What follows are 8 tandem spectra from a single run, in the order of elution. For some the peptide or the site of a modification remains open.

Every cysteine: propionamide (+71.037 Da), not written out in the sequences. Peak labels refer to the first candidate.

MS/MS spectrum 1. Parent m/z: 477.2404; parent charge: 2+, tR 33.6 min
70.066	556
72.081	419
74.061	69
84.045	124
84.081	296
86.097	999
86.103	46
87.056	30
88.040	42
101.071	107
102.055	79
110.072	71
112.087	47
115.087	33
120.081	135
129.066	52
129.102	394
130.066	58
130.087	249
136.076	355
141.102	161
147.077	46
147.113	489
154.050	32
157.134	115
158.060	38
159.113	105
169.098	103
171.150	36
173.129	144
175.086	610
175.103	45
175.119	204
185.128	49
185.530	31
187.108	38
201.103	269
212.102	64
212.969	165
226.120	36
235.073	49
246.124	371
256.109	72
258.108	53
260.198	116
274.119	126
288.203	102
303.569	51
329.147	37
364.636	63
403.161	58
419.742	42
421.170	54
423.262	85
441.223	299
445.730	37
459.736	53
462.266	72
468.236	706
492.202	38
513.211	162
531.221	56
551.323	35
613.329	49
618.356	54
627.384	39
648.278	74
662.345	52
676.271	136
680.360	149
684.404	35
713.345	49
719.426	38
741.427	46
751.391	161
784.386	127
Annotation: [(84.045, "immonium E-18"), (84.081, "immonium K-17"), (86.097, "immonium L/I"), (101.071, "immonium Q"), (102.055, "immonium E"), (129.102, "y1-18"), (130.087, "y1-17"), (136.076, "immonium Y"), (147.113, "y1"), (175.086, "a1"), (246.124, "a2"), (256.109, "b2-18"), (258.108, "int. EQ"), (260.198, "y2"), (274.119, "b2"), (329.147, "int. AEQ"), (403.161, "b3"), (421.170, "int. EQY"), (423.262, "y3"), (468.236, "precursor-18^2"), (513.211, "b4-18"), (531.221, "b4"), (551.323, "y4"), (662.345, "y5-18"), (676.271, "b5-18"), (680.360, "y5"), (751.391, "y6")]
Ranked matches:
1) W(+15.99)AEQYLK [90%]

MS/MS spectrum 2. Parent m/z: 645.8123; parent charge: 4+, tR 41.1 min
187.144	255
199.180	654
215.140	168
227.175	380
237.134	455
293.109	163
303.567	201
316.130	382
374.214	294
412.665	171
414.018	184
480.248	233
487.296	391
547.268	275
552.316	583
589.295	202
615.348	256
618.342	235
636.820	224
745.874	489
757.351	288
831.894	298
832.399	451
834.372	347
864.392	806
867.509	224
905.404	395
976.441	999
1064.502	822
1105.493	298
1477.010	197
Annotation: [(374.214, "y3"), (487.296, "y4"), (615.348, "y5"), (745.874, "y12^2"), (757.351, "b14-17^2"), (831.894, "y14^2"), (832.399, "y14^2 iso1")]
Ranked matches:
1) QDKPVDFSGDTRPSPCYQLAQR isolated at M+1 [60%]
2) something unlisted [40%]

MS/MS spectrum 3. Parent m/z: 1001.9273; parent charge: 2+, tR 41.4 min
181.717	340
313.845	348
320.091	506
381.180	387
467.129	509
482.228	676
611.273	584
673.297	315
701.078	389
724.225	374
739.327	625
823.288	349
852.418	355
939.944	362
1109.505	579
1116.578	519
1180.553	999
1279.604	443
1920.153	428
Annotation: [(381.180, "y3"), (467.129, "b4"), (482.228, "y4"), (611.273, "y5"), (724.225, "b6"), (739.327, "y6"), (823.288, "b7"), (852.418, "y7"), (1109.505, "y9"), (1180.553, "y10"), (1279.604, "y11")]
Ranked matches:
1) DMGM(+31.99)QEVAEQLQETM(+15.99)SK [55%]
2) DM(+31.99)GMQEVAEQLQETM(+15.99)SK [30%]
Same sequence; the site is what is uncertain.

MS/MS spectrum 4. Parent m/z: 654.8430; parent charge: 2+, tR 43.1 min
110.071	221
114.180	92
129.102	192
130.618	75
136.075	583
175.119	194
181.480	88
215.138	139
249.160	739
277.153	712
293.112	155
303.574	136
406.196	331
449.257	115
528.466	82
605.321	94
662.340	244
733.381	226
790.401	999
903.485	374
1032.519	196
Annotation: [(136.075, "immonium Y"), (175.119, "y1"), (249.160, "a2"), (277.153, "b2"), (293.112, "int. YE"), (406.196, "b3"), (605.321, "y5"), (662.340, "y6"), (733.381, "y7"), (790.401, "y8"), (903.485, "y9"), (1032.519, "y10")]
Ranked matches:
1) LYEIGAGTSE(+14.02)VR [85%]
2) something unlisted [15%]

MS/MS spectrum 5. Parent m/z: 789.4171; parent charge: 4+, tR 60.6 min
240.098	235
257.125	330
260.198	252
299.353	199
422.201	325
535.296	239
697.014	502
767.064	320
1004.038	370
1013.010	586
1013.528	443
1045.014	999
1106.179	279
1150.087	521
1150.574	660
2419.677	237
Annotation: [(240.098, "b2-17"), (257.125, "b2"), (260.198, "y2"), (697.014, "y17^3"), (767.064, "y19^3"), (1045.014, "y17^2"), (1150.087, "y19^2")]
Ranked matches:
1) QQVTILATPLPEESM(+15.99)KQDLQNLRDEIK isolated at M+1 [60%]
2) something unlisted [40%]

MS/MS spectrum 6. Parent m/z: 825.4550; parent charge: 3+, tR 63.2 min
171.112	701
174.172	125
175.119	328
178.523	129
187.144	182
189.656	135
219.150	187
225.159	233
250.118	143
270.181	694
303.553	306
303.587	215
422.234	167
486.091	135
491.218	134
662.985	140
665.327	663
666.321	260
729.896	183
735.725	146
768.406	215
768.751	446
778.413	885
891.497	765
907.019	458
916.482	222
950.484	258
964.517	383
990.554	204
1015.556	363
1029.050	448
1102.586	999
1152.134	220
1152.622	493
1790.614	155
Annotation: [(171.112, "b2"), (270.181, "b3"), (422.234, "y4"), (665.327, "y7"), (729.896, "y14^2"), (778.413, "y8"), (891.497, "y9"), (907.019, "y17^2"), (916.482, "b8"), (964.517, "y18^2"), (990.554, "y10"), (1015.556, "b9"), (1029.050, "y19^2"), (1102.586, "y20^2"), (1152.134, "y21^2")]
Ranked matches:
1) GIVFEDVRVPKENVLIGEGAGFK isolated at M+1 [99%]

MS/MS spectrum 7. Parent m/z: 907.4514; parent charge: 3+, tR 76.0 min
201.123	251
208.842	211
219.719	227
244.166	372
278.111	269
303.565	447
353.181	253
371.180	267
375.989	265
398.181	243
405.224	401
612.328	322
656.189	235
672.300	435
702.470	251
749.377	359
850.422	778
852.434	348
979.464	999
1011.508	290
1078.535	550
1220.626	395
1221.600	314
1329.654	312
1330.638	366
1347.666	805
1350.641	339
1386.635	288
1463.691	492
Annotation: [(405.224, "y3"), (612.328, "b6"), (672.300, "int. PVCSVD"), (749.377, "y6"), (850.422, "y7"), (979.464, "y8"), (1078.535, "y9"), (1329.654, "y12-18"), (1330.638, "y24^2"), (1347.666, "y12")]
Ranked matches:
1) GLQELASPVCSVDPTAVETNMVMVR isolated at M+3 [90%]

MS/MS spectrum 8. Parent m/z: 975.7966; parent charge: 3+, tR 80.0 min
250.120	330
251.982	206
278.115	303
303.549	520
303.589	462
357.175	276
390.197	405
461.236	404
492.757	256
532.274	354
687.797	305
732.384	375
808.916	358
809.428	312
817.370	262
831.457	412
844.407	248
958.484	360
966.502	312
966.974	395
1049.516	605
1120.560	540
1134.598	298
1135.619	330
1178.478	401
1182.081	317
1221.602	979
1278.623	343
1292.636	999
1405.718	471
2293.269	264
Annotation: [(390.197, "y4"), (461.236, "y5"), (532.274, "y6"), (687.797, "b12-18^2"), (732.384, "y8"), (808.916, "y16-18^2"), (817.370, "b14^2"), (831.457, "y9"), (1049.516, "y10"), (1120.560, "y11"), (1178.478, "b10"), (1221.602, "y12"), (1292.636, "y13"), (1405.718, "y14")]
Ranked matches:
1) KM(+15.99)QDQDEDATLTQLATAW(+31.99)VSLAAGGEK [40%]
2) something unlisted [60%]

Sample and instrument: In terms of species, the sample is from Bos taurus. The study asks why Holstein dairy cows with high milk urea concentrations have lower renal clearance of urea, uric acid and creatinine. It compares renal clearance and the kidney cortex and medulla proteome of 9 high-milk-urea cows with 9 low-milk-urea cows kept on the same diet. The sample: strain: German Holstein; material: kidney cortex and medulla; medium: total mixed ration, 15% crude protein. Protease used: trypsin. The data come from Q Exactive HF.